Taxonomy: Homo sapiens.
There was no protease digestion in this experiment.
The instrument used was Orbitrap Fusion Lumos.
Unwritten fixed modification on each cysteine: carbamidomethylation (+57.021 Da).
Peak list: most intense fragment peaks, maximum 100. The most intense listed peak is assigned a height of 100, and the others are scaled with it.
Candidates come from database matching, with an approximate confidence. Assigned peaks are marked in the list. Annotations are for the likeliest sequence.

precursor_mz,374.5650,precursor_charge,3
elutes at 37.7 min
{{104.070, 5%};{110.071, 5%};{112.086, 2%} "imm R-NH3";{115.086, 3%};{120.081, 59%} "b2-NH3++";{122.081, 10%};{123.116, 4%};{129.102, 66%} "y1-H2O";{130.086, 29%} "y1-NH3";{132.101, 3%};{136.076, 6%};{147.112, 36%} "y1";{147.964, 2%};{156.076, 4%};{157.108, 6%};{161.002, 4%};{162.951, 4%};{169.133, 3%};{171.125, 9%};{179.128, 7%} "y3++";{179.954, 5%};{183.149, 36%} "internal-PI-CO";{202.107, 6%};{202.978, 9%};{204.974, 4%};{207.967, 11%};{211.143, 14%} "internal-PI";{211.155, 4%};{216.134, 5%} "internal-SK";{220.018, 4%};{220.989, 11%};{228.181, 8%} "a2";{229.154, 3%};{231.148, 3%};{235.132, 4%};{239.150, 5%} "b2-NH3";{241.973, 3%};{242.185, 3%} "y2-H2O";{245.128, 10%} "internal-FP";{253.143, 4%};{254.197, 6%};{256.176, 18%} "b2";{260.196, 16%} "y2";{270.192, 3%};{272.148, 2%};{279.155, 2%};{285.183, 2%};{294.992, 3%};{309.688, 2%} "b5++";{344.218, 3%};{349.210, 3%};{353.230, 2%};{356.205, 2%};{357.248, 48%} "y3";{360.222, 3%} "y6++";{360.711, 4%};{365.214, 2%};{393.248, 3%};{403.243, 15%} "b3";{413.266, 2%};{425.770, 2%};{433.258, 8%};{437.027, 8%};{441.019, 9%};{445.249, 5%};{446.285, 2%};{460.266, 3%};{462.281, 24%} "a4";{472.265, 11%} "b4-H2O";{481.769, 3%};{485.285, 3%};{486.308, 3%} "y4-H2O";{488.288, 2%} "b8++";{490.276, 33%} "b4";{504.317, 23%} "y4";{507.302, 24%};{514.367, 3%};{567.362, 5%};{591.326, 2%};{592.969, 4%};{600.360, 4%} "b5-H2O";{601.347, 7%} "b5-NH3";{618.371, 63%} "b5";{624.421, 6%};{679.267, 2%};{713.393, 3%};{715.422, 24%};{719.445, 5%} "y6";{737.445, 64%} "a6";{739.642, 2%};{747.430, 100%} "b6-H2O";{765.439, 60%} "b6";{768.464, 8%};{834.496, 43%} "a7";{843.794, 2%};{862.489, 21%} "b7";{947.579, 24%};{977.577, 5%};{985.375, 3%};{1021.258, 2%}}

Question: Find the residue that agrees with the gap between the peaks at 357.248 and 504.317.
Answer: The two peaks differ by 147.069; this matches phenylalanine (F), residue mass 147.068.

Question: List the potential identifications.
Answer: RVFSKFPIK
Conf.: secure

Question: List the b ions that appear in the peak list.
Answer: b2, b3, b4, b5, b6, b7 and b8.

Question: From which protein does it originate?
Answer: Receptor-type tyrosine-protein phosphatase C (PTPRC, P08575), residues 662 to 670.

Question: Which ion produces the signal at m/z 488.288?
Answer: At m/z 488.288 the ion is b8++, which denotes the first 8 residues (RVFSKFPI), charge 2+.